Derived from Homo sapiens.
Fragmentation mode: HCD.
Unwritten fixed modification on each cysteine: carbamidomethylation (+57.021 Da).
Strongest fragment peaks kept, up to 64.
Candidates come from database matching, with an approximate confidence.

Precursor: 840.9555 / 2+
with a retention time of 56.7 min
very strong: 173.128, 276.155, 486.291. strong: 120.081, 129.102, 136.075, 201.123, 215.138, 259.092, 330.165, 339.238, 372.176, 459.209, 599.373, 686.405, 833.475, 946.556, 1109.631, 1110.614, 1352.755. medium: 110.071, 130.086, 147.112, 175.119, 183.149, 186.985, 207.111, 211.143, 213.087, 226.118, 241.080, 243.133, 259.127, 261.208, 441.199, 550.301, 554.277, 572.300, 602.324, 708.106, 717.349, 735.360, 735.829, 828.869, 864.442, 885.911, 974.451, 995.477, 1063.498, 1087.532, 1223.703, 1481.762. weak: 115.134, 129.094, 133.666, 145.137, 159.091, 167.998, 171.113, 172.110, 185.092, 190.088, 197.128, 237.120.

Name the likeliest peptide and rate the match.
SLEEIYLFSLPIKE
Probability: 0.99

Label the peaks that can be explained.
{"y4": 486.291, "a2": 173.128, "y2": 276.155, "y9": 1109.631, "b2": 201.123, "b4": 459.209, "internal-EE": 259.092, "y7": 833.475, "Imm-Y": 136.075, "y8": 946.556, "Imm-F": 120.081, "internal-LE-CO": 215.138, "b3": 330.165, "internal-PIK": 339.238, "internal-LEE": 372.176, "y6": 686.405, "y5": 599.373, "internal-LE": 243.133, "b4-H2O": 441.199, "b5-H2O": 554.277, "b6-H2O": 717.349, "internal-LP": 211.143, "b6": 735.360, "internal-LP-CO": 183.149, "internal-EE-H2O": 241.080, "b5": 572.300, "y2-NH3": 259.127}

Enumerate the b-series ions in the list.
b2, b3, b4, b5 and b6.

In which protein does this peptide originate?
Small ribosomal subunit protein uS5 (RPS2, P15880), residues 77 to 90.

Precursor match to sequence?
Taking 840.9584 as the calculated m/z, the error equals -3.4 ppm.